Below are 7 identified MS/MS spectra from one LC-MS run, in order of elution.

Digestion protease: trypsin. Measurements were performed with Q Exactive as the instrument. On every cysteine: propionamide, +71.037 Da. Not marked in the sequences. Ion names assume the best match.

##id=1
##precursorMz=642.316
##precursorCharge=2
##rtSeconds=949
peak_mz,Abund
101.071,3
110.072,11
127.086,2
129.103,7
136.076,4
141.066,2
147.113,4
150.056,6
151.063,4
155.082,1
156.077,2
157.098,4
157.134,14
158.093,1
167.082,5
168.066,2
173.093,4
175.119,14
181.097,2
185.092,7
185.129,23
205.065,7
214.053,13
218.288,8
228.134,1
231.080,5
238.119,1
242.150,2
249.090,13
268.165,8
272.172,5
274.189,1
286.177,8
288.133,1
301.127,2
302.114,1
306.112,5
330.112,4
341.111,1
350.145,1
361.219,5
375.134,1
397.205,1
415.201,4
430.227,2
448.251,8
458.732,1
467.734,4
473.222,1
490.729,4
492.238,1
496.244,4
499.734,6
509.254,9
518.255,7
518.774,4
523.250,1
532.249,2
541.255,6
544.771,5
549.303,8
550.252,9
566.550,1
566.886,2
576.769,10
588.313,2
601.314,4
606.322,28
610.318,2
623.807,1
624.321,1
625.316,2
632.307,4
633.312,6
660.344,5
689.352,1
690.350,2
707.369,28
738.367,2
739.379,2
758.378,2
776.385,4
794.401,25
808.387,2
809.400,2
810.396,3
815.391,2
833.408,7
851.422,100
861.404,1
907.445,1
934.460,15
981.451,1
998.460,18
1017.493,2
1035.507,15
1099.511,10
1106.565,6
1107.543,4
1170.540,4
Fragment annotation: 175.119 -> y1 +R, 274.189 -> y2 +V, 361.219 -> y3 +S, 448.251 -> y4 +S, 549.303 -> y5 +T, 606.322 -> y6 +G, 707.369 -> y7 +T, 794.401 -> y8 +S, 851.422 -> y9 +G, 998.460 -> y10 +M(ox), 499.734 -> y10 2+, 1099.511 -> y11 +T, 550.252 -> y11 2+, 1170.540 -> y12 +A, 185.129 -> b2 +IA, 286.177 -> b3 +T, 158.093 -> y1-NH3, 588.313 -> y6-H2O, 689.352 -> y7-H2O, 690.350 -> y7-NH3, 776.385 -> y8-H2O, 833.408 -> y9-H2O, 934.460 -> y10-CH4SO, 467.734 -> y10-CH4SO 2+, 490.729 -> y10-H2O 2+, 1035.507 -> y11-CH4SO, 518.255 -> y11-CH4SO 2+, 541.255 -> y11-H2O 2+, 576.769 -> y12-H2O 2+, 268.165 -> b3-H2O, 415.201 -> b4-H2O, 157.134 -> a2, 610.318 -> parent-CH4SO 2+, 633.312 -> parent-H2O 2+, 155.082 -> internal-AT-H2O, 173.093 -> internal-AT, 205.065 -> internal-M(ox)G, 231.080 -> internal-TM(ox)-H2O, 249.090 -> internal-TM(ox), 306.112 -> internal-TM(ox)G
Top hit: IATM(ox)GSTGTSSVR
Reliability: confident
PTMs: oxidation on M4

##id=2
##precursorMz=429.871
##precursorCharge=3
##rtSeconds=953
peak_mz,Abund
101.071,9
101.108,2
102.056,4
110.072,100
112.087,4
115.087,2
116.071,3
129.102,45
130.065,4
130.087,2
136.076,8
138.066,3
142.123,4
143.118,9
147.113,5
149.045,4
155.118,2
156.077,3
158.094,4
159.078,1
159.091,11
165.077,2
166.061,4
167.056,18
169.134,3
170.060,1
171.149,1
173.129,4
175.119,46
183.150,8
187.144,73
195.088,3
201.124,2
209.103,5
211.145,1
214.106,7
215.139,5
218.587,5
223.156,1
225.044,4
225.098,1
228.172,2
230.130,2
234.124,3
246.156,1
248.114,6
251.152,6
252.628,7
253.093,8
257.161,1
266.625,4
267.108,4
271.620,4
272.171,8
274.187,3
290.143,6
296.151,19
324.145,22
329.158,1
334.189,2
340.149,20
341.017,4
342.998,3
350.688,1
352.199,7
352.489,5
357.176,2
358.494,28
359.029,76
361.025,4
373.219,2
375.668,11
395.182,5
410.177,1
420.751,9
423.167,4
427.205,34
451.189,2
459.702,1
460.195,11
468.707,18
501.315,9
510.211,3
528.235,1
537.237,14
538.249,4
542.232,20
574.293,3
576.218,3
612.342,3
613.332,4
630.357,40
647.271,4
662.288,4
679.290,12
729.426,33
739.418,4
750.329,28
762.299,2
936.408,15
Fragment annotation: 175.119 -> y1 +R, 290.143 -> y2 +D, 427.205 -> y3 +H, 214.106 -> y3 2+, 542.232 -> y4 +D, 271.620 -> y4 2+, 679.290 -> y5 +H, 340.149 -> y5 2+, 750.329 -> y6 +A, 375.668 -> y6 2+, 936.408 -> y7 +W, 468.707 -> y7 2+, 537.237 -> y8 2+ +H, 358.494 -> y8 3+, 215.139 -> b2 +TL, 352.199 -> b3 +H, 158.094 -> y1-NH3, 410.177 -> y3-NH3, 459.702 -> y7-H2O 2+, 460.195 -> y7-NH3 2+, 528.235 -> y8-H2O 2+, 334.189 -> b3-H2O, 187.144 -> a2, 209.103 -> internal-AH, 223.156 -> internal-LH-CO, 225.098 -> internal-HD-CO, 251.152 -> internal-LH, 253.093 -> internal-HD, 296.151 -> internal-HW-CO, 324.145 -> internal-HW, 395.182 -> internal-HWA, 510.211 -> internal-WAHD, 110.072 -> immonium H, 112.087 -> immonium R-NH3, 159.091 -> immonium W
Top hit: TLHWAHDHDR
Reliability: confident
PTMs: none

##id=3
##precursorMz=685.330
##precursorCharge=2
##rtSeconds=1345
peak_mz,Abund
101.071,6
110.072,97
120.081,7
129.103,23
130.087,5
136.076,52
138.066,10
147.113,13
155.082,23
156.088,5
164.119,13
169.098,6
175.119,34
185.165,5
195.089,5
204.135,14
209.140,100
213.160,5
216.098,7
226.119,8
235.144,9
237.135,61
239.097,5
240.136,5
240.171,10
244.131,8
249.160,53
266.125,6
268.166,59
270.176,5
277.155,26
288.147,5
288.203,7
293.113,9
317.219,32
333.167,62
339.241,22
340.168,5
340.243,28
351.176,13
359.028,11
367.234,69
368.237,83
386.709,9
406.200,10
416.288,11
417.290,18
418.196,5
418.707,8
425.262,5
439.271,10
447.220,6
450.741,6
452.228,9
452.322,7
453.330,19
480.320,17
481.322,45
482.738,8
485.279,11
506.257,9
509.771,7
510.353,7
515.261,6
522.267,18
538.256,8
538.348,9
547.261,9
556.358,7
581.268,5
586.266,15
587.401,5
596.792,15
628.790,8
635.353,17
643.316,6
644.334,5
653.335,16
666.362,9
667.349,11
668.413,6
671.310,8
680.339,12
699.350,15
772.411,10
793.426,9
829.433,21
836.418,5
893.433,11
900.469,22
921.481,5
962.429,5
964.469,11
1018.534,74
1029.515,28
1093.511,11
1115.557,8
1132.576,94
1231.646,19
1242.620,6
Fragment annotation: 175.119 -> y1 +R, 586.266 -> y4 +TYM(ox), 699.350 -> y5 +I, 418.707 -> y6 2+ +H, 893.433 -> y7 +G, 447.220 -> y7 2+, 964.469 -> y8 +A, 482.738 -> y8 2+, 1093.511 -> y9 +E, 547.261 -> y9 2+, 628.790 -> y10 2+ +Y, 277.155 -> b2 +LY, 406.200 -> b3 +E, 671.310 -> b6 +AGH, 522.267 -> y4-CH4SO, 635.353 -> y5-CH4SO, 772.411 -> y6-CH4SO, 386.709 -> y6-CH4SO 2+, 829.433 -> y7-CH4SO, 900.469 -> y8-CH4SO, 450.741 -> y8-CH4SO 2+, 1029.515 -> y9-CH4SO, 515.261 -> y9-CH4SO 2+, 538.256 -> y9-H2O 2+, 596.792 -> y10-CH4SO 2+, 249.160 -> a2, 643.316 -> a6, 653.335 -> parent-CH4SO 2+, 266.125 -> internal-AGH, 110.072 -> immonium H, 136.076 -> immonium Y
Top hit: LYEAGHITYM(ox)R
Reliability: confident
PTMs: oxidation on M10

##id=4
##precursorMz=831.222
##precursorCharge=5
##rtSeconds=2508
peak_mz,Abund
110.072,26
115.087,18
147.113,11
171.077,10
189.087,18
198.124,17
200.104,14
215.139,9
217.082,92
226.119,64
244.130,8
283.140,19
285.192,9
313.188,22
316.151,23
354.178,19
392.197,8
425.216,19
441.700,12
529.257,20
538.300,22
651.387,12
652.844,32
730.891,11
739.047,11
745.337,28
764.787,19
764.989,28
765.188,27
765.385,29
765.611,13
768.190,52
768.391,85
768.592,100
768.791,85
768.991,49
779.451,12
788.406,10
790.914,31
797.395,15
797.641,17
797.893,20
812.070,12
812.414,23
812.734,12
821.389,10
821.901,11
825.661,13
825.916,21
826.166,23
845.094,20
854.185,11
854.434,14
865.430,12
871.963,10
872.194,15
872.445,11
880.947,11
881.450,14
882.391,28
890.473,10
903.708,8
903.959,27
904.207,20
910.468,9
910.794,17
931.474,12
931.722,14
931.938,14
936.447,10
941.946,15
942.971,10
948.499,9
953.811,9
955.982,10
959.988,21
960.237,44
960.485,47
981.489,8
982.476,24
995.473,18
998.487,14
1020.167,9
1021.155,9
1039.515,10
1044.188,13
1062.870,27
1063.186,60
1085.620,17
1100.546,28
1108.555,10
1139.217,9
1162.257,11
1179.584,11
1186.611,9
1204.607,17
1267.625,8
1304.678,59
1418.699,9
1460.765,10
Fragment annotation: 147.113 -> y1 +K, 392.197 -> y3 +CA, 529.257 -> y4 +H, 745.337 -> y6 +TD, 882.391 -> y7 +H, 441.700 -> y7 2+, 995.473 -> y8 +L, 1108.555 -> y9 +I, 1304.678 -> y11 +PV, 652.844 -> y11 2+, 1460.765 -> y13 +GV, 730.891 -> y13 2+, 812.414 -> y14 2+ +Y, 880.947 -> y15 2+ +H, 910.794 -> y23 3+, 1020.167 -> y27 3+, 1062.870 -> y29 3+ +GA, 1100.546 -> y30 3+ +L, 1204.607 -> y34 3+, 768.190 -> y36 5+ +PQ, 217.082 -> b2 +TD, 316.151 -> b3 +V, 982.476 -> b29 3+, 872.445 -> y15-NH3 2+, 948.499 -> b10-H2O, 189.087 -> a2, 200.104 -> internal-GAA, 283.140 -> internal-PQG, 313.188 -> internal-GAAI, 354.178 -> internal-PQGA, 425.216 -> internal-PQGAA, 538.300 -> internal-PQGAAI, 110.072 -> immonium H, 768.391 -> y36 5+ isotope, 768.592 -> y36 5+ 2nd isotope, 768.791 -> y36 5+ 3rd isotope, 881.450 -> y15 2+ isotope
Top hit: TDVPQGAAILGAISGAHHVHQMAEHYGVPVILHTDHCAK
Reliability: confident
PTMs: only the fixed ones

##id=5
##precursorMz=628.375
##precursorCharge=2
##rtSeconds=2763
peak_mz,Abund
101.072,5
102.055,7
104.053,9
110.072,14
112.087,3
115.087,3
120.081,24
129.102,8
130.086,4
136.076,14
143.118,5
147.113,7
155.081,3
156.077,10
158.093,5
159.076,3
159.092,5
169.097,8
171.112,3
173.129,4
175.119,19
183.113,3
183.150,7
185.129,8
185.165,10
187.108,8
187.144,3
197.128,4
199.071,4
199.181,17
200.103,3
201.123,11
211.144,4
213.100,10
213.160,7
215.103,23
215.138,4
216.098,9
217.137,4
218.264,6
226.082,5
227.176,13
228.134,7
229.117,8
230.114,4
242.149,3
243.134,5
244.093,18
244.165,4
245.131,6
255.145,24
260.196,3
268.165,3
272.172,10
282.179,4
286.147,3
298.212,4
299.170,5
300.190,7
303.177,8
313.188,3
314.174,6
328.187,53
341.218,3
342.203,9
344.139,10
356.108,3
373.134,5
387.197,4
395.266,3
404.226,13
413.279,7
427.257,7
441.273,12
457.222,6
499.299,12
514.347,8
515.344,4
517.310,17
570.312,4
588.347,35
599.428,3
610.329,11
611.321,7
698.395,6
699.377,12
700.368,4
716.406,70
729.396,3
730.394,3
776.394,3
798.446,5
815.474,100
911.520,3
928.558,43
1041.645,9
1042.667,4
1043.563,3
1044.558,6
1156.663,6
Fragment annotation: 175.119 -> y1 +R, 303.177 -> y3 +GA, 404.226 -> y4 +T, 517.310 -> y5 +L, 588.347 -> y6 +A, 716.406 -> y7 +Q, 815.474 -> y8 +V, 928.558 -> y9 +I, 1041.645 -> y10 +I, 1156.663 -> y11 +D, 215.103 -> b2 +VD, 328.187 -> b3 +I, 441.273 -> b4 +I, 158.093 -> y1-NH3, 387.197 -> y4-NH3, 499.299 -> y5-H2O, 698.395 -> y7-H2O, 699.377 -> y7-NH3, 798.446 -> y8-NH3, 187.108 -> a2, 300.190 -> a3, 413.279 -> a4, 159.076 -> internal-TG, 185.129 -> internal-AL, 185.165 -> internal-IV-CO, 187.144 -> internal-LT-CO, 197.128 -> internal-LT-H2O, 199.181 -> internal-II-CO, 200.103 -> internal-QA, 201.123 -> internal-DI-CO, 213.160 -> internal-IV, 215.138 -> internal-LT, 227.176 -> internal-II, 228.134 -> internal-VQ, 229.117 -> internal-DI, 230.114 -> internal-TGA, 299.170 -> internal-VQA, 313.188 -> internal-QAL, 341.218 -> internal-IVQ, 342.203 -> internal-DII, 101.072 -> immonium Q, 112.087 -> immonium R-NH3
Top hit: VDIIVQALTGAR
Reliability: confident
PTMs: none

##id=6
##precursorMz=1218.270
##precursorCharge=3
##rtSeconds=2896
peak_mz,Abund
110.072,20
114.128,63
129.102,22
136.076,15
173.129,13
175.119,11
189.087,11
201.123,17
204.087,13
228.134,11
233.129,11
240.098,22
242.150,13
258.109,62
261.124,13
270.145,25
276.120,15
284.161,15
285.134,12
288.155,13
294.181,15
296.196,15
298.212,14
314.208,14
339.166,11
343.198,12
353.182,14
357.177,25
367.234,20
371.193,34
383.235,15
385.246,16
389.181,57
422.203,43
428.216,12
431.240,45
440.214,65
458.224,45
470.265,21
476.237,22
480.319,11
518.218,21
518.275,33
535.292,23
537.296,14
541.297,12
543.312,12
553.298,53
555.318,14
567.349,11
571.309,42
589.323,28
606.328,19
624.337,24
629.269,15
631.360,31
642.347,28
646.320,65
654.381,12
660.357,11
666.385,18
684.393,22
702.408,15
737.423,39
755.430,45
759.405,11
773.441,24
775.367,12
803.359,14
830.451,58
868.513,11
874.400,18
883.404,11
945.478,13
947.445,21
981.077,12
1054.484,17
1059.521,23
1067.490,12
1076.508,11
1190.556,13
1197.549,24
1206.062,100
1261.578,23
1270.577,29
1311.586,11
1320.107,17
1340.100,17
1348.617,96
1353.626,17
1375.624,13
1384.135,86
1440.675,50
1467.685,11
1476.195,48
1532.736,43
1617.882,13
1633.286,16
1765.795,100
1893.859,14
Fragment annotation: 294.181 -> y2 +FK, 431.240 -> y3 +H, 518.275 -> y4 +S, 631.360 -> y5 +L, 759.405 -> y6 +Q, 830.451 -> y7 +A, 945.478 -> y8 +D, 1059.521 -> y9 +N, 1190.556 -> y10 +M, 1353.626 -> y11 +Y, 1765.795 -> y15, 883.404 -> y15 2+, 1893.859 -> y16 +K, 947.445 -> y16 2+, 1206.062 -> y20 2+, 1270.577 -> y21 2+ +E, 1320.107 -> y22 2+ +V, 1348.617 -> y23 2+ +G, 1384.135 -> y24 2+ +A, 1440.675 -> y25 2+ +I, 1476.195 -> y26 2+ +A, 1532.736 -> y27 2+ +L, 189.087 -> b2 +TS, 276.120 -> b3 +S, 476.237 -> b5 +LS, 589.323 -> b6 +I, 702.408 -> b7 +L, 773.441 -> b8 +A, 129.102 -> y1-H2O, 874.400 -> y15-H2O 2+, 1067.490 -> y18-NH3 2+, 1197.549 -> y20-NH3 2+, 1261.578 -> y21-H2O 2+, 1311.586 -> y22-NH3 2+, 1340.100 -> y23-NH3 2+, 1375.624 -> y24-NH3 2+, 1467.685 -> y26-NH3 2+, 258.109 -> b3-H2O, 371.193 -> b4-H2O, 458.224 -> b5-H2O, 571.309 -> b6-H2O, 684.393 -> b7-H2O, 755.430 -> b8-H2O, 868.513 -> b9-H2O, 173.129 -> internal-SL-CO, 201.123 -> internal-SL, 228.134 -> internal-AGV, 233.129 -> internal-PY-CO, 242.150 -> internal-QL, 261.124 -> internal-PY, 270.145 -> internal-SSL-H2O, 285.134 -> internal-HF, 288.155 -> internal-SSL, 296.196 -> internal-LSI-H2O, 298.212 -> internal-ILA, 314.208 -> internal-LSI, 357.177 -> internal-AGVE, 385.246 -> internal-SILA, 389.181 -> internal-PYQ, 428.216 -> internal-DAQL, 646.320 -> internal-PYQEK, 110.072 -> immonium H, 136.076 -> immonium Y
Top hit: TSSLSILAIAGVEPYQEKPGEEYMNDAQLSHFK
Reliability: confident
PTMs: none

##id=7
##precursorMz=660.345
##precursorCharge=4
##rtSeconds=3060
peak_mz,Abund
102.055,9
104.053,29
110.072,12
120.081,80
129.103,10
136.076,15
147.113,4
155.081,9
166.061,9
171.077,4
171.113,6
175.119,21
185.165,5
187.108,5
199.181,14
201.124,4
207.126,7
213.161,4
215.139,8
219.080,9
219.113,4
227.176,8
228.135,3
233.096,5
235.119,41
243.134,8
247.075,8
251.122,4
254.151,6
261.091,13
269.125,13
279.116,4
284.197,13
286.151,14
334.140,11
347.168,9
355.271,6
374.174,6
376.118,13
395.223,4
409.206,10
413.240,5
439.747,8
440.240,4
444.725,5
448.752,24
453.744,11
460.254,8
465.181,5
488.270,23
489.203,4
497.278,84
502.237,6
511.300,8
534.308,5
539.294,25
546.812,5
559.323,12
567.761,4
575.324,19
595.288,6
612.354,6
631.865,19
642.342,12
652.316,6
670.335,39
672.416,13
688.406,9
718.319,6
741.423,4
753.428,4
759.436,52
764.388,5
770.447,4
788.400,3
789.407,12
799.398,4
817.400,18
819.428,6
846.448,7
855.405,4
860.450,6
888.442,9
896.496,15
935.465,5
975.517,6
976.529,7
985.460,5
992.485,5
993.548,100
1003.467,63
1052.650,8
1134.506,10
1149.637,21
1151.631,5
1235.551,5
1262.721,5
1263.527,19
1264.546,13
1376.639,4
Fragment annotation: 175.119 -> y1 +R, 347.168 -> y3 +GD, 460.254 -> y4 +I, 559.323 -> y5 +V, 759.436 -> y7 +SI, 896.496 -> y8 +H, 448.752 -> y8 2+, 993.548 -> y9 +P, 497.278 -> y9 2+, 546.812 -> y10 2+ +V, 1149.637 -> y11 +G, 575.324 -> y11 2+, 1262.721 -> y12 +I, 631.865 -> y12 2+, 688.406 -> y13 2+ +L, 286.151 -> b2 +ER, 539.294 -> b5 +PGV, 670.335 -> b6 +M, 817.400 -> b7 +F, 409.206 -> b7 2+, 888.442 -> b8 +A, 444.725 -> b8 2+, 1003.467 -> b9 +D, 502.237 -> b9 2+, 1134.506 -> b10 +M, 567.761 -> b10 2+, 1376.639 -> b12 +EL, 741.423 -> y7-H2O, 439.747 -> y8-H2O 2+, 440.240 -> y8-NH3 2+, 976.529 -> y9-NH3, 488.270 -> y9-H2O 2+, 269.125 -> b2-NH3, 799.398 -> b7-H2O, 985.460 -> b9-H2O, 102.055 -> a1, 511.300 -> a5, 642.342 -> a6, 789.407 -> a7, 860.450 -> a8, 155.081 -> internal-PG, 171.113 -> internal-IG, 185.165 -> internal-IV-CO, 199.181 -> internal-LI-CO, 201.124 -> internal-SI, 207.126 -> internal-PH-CO, 213.161 -> internal-IV, 215.139 -> internal-EL-CO, 219.080 -> internal-DM-CO, 219.113 -> internal-FA, 227.176 -> internal-LI, 233.096 -> internal-ME-CO, 235.119 -> internal-PH, 243.134 -> internal-EL, 247.075 -> internal-DM, 251.122 -> internal-MF-CO, 254.151 -> internal-PGV, 261.091 -> internal-ME, 279.116 -> internal-MF, 284.197 -> internal-LIG, 334.140 -> internal-FAD, 374.174 -> internal-MEL, 376.118 -> internal-DME, 413.240 -> internal-ELIG, 465.181 -> internal-MFAD, 489.203 -> internal-DMEL, 534.308 -> internal-PHSIV, 104.053 -> immonium M, 110.072 -> immonium H, 120.081 -> immonium F
Top hit: ERPGVMFADMELIGVPHSIVIGDR
Reliability: confident
PTMs: none